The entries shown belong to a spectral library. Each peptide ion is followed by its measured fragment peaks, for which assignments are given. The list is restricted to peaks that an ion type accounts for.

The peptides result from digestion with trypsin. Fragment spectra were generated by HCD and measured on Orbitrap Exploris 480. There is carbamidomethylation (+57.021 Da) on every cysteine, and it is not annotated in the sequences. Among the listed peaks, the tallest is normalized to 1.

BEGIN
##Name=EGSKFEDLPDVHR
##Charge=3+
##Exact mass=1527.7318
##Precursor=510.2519
m/z;intensity;annotation
110.071;0.10;Imm-H
120.081;1.00;Imm-F
175.119;0.14;y1
312.165;0.24;y5++
411.246;0.18;y3
526.273;0.20;y4
623.325;0.40;y5
628.329;0.08;y10++
660.297;0.05;b6-H2O
793.336;0.09;b7
END
Reliability: firm, 99%